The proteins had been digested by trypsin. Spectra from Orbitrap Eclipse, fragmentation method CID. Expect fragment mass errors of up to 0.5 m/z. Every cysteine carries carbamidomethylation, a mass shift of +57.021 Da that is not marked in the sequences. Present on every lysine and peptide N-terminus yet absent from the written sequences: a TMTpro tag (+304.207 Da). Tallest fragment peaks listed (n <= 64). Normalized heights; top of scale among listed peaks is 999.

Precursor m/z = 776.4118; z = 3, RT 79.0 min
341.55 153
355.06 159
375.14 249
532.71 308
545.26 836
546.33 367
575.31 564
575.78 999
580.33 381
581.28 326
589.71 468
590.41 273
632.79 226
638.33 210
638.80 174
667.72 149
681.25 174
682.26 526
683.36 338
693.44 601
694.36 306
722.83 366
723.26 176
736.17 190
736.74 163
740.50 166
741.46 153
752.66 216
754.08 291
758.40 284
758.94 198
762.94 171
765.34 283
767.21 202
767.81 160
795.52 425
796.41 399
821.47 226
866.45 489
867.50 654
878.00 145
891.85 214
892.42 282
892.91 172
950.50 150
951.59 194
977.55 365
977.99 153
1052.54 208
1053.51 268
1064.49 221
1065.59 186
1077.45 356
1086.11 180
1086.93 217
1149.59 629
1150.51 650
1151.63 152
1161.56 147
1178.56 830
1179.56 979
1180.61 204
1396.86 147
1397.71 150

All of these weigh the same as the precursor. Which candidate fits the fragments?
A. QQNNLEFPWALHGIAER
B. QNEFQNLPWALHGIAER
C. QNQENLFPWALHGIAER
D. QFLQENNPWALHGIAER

Result: D, QFLQENNPWALHGIAER.

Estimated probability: 99%
Peak identities:
375.14  y3+
545.26  y5+
682.26  y6+
795.52  y7+
866.45  y8+
1052.54  y9+
1149.59  y10+
575.78  y10++
754.08  y13++
580.33  b2+
693.44  b3+
821.47  b4+
950.50  b5+
1064.49  b6+
1178.56  b7+
638.33  b8++
767.21  b10++
892.42  b12++
1077.45  b16++
1161.56  b7-NH3+
546.33  y5+ iso1
694.36  b3+ iso1
1065.59  b6+ iso1